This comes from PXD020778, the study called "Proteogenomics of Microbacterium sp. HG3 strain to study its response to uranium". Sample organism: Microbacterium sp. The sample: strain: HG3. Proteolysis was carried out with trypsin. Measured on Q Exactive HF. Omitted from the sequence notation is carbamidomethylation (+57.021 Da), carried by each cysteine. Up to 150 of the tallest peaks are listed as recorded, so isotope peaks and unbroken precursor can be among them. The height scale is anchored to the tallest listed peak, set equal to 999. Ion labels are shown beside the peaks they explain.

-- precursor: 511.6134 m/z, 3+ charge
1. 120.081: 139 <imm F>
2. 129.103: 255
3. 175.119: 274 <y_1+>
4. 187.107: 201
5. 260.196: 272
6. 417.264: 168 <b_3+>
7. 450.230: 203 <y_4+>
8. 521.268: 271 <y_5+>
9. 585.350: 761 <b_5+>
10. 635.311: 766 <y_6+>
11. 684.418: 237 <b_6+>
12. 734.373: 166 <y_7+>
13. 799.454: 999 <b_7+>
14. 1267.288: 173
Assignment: RIFPAVDVNASSTR [0.99]
Chemical formula: C66H109N21O21
Calculated monoisotopic mass: 1531.8107 Da
Measured neutral mass: 1531.818 Da
Order not shown by the fragments: R1-F3, P4-A5, S11-T13